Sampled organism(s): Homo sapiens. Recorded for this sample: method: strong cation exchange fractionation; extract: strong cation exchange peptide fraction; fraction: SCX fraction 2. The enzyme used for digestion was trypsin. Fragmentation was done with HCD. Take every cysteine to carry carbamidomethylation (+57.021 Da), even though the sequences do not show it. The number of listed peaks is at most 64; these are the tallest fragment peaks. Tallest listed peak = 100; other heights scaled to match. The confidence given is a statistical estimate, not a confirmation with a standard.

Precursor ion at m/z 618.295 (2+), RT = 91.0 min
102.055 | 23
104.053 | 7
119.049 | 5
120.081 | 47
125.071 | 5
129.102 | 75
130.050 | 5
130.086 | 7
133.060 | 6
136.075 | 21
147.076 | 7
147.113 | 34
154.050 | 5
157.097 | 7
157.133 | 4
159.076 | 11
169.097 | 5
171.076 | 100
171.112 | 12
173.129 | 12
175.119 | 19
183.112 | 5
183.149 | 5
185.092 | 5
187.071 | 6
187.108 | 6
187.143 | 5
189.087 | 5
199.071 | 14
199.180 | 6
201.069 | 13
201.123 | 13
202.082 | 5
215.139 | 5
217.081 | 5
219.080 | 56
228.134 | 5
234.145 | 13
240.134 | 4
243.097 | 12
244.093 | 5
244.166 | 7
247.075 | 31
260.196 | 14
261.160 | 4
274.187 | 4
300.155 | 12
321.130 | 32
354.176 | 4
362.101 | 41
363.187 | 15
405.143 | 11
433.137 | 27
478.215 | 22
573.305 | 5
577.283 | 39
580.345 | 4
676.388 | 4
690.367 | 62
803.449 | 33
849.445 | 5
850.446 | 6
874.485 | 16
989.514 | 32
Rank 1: N[Deamidated]MDAIIVDSEK (99%)
PTMs: deamidation on N1; Calculated mass: 1234.5751 Da; Source protein: Structural maintenance of chromosomes protein 1A (SMC1A, Q14683); Protein's organism: Homo sapiens; Measured neutral mass: 1234.575 Da; Residues the ladder does not order: N1-M2, S9-E10
Peaks accounted for:
mz,ion
147.113,y1
363.187,y3
478.215,y4
577.283,y5
690.367,y6
803.449,y7
874.485,y8
989.514,y9
247.075,b2
362.101,b3
433.137,b4
129.102,y1-H2O
130.086,y1-NH3
219.080,a2
405.143,a4
159.076,int(DA-CO)
187.071,int(DA)
189.087,int(SE-CO)
199.071,int(SE-H2O)
217.081,int(SE)
300.155,int(DAI)
102.055,imm(E)
104.053,imm(M)